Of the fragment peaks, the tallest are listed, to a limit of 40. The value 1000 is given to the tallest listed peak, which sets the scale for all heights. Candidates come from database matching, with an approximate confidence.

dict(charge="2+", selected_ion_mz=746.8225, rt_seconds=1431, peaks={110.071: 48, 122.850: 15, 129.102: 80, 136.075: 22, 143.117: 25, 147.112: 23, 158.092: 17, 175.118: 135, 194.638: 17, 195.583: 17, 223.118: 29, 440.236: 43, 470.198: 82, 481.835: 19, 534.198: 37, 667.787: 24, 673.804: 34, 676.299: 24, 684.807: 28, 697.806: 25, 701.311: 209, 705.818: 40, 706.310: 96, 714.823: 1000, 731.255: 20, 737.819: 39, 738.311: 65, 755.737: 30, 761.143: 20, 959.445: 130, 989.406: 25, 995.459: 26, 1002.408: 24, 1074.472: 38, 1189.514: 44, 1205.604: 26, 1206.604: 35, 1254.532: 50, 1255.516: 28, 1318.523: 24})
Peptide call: M(ox)RDDGFWEQHR
Chance of being right: 99%
Formula: C63H89N21O20S
Theoretical neutral mass: 1491.6313 Da
Cleavages seen: 4 of 10
Identified fragments: y1 at 175.12; y3 at 440.24; y7 at 959.45; y8 at 1074.47; b4 at 534.20; b10 at 1318.52; y1-17 at 158.09; b4-64 at 470.20; b8-64 at 989.41; b10-64 at 1254.53; prec-64^2+ at 714.82; prec-18^2+ at 737.82; prec-17^2+ at 738.31; immonium H at 110.07

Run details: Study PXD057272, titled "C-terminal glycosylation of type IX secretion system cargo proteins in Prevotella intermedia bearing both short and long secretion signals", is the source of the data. The sample derives from Prevotella intermedia ATCC 25611 = DSM 20706. The sample: strain: ATCC 25611; medium: brain-heart infusion and tryptic soy broth with hemin, vitamin K and cysteine; time: 24 h growth. The enzyme used for digestion was trypsin. Acquisition was done on Orbitrap Fusion Lumos.